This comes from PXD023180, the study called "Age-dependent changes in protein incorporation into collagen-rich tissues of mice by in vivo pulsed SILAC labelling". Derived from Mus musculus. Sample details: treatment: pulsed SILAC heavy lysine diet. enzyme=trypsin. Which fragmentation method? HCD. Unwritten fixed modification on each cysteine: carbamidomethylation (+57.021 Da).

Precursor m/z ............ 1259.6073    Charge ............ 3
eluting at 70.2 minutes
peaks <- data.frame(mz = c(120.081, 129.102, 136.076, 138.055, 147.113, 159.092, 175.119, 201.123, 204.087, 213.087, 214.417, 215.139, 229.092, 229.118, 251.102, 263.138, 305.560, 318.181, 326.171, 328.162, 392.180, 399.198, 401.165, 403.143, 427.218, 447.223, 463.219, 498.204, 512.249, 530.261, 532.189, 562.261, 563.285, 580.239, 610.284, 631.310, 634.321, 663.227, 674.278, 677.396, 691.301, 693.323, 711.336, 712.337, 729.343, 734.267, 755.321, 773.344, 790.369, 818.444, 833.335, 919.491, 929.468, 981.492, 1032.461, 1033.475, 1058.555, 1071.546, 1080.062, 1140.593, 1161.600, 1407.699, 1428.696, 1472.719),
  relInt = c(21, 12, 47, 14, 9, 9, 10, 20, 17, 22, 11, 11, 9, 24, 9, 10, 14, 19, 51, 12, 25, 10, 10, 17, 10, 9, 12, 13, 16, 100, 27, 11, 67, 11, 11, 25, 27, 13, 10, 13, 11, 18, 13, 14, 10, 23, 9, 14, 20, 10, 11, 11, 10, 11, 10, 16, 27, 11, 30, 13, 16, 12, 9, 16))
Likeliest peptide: DLYANNVMSGGTTMYPGIADR[+0.9840]MQKEITALAPSTMK
Confidence: very low
Runners-up: DLYANNVMSGGTTMYPGIADRMQ[+0.9840]KEITALAPSTMK (very low)
Fragment assignments under the best match: 129.102 -> y1-H2O, 136.076 -> Y immonium, 147.113 -> y1, 201.123 -> a2, 229.118 -> b2, 328.162 -> NNV internal, 392.180 -> b3, 399.198 -> ANNV internal, 463.219 -> b4, 563.285 -> y5, 634.321 -> y6, 674.278 -> b6-NH3, 691.301 -> b6, 773.344 -> b7-NH3, 790.369 -> b7, 818.444 -> y8, 919.491 -> y9, 1071.546 -> y20-NH3 2+, 1080.062 -> y20 2+, 1428.696 -> y27 2+